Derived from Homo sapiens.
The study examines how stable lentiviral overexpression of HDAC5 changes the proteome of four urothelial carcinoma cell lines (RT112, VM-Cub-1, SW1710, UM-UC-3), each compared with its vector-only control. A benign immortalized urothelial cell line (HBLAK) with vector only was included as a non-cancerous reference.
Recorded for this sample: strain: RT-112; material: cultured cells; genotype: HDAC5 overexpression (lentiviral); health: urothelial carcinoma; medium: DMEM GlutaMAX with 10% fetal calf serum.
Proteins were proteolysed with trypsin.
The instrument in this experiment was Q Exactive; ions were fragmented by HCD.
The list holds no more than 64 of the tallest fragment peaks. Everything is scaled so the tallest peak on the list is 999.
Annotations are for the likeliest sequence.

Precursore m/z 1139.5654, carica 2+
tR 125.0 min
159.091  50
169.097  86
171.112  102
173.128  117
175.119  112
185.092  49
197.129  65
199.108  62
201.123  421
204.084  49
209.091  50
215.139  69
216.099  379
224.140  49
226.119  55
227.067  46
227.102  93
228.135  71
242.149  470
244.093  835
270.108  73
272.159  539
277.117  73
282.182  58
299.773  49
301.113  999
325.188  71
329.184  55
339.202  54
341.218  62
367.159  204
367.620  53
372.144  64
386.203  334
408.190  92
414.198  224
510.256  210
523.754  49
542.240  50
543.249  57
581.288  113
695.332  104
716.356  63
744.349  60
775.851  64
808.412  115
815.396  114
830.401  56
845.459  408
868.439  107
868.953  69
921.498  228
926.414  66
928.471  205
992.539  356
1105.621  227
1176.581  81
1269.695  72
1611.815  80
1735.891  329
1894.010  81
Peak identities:
mz,ion
510.256,y4
581.288,y5 +A
695.332,y6 +N
808.412,y7 +L
921.498,y8 +L
992.539,y9 +A
1105.621,y10 +L
1735.891,y16
868.439,y16++
244.093,b2 +(cam)-DA
301.113,b3 +G
414.198,b4 +I
543.249,b5 +E
329.184,y3-H2O
216.099,a2
386.203,a4
171.112,internal GI
199.108,internal EP-CO
209.091,internal EP-H2O
227.102,internal EP
228.135,internal LN
242.149,internal AGI
270.108,internal GPD
341.218,internal LLN
367.159,internal PGPD
Matches: {"(cam)-DAGIEPGPDTYLALLNAYAEK": 0.70}
Measured neutral mass: 2277.116 Da